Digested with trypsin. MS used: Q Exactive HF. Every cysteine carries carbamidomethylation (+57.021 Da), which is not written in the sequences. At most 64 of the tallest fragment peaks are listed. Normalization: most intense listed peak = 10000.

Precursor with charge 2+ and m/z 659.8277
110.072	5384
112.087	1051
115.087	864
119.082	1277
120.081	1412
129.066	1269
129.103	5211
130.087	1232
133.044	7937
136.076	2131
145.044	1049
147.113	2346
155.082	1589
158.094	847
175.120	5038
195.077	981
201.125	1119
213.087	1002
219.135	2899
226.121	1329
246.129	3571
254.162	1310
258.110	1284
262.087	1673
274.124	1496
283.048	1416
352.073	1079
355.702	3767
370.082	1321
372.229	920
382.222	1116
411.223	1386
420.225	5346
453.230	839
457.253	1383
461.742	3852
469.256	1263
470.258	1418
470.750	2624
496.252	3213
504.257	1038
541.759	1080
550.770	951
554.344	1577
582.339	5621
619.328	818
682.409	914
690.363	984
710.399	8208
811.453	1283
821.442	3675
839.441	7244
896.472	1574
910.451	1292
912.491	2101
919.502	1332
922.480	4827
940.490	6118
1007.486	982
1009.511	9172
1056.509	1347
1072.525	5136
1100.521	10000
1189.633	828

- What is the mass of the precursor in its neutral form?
  Take the m/z, subtract 1.00728, multiply what remains by 2, and you get 1317.641 Da.

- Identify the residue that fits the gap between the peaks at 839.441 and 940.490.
  Gap 101.049: threonine (T), residue mass 101.048.

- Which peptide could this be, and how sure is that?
  1. RPGASIQETCIS	0.99

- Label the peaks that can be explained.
  1100.521 (b10) | 710.399 (b7) | 133.044 (C(cam) immonium) | 839.441 (b8) | 940.490 (b9) | 582.339 (b6) | 420.225 (b8²⁺) | 1072.525 (a10) | 922.480 (b9-H2O) | 461.742 (b9-H2O²⁺) | 355.702 (b7²⁺) | 246.129 (int(CI-CO)) | 219.135 (y2) | 470.750 (b9²⁺) | 912.491 (a9) | 262.087 (int(TC)) | 155.082 (int(PG)) | 554.344 (a6) | 274.124 (int(CI)) | 411.223 (b8-H2O²⁺) | 226.121 (int(PGA)) | 254.162 (b2) | 258.110 (int(QE)) | 129.066 (int(GA)) | 469.256 (b5) | 201.125 (y2-H2O) | 382.222 (b4) | 541.759 (b10-H2O²⁺) | 112.087 (R-NH3 immonium) | 550.770 (b10²⁺)

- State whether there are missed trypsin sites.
  Missed cleavages: none.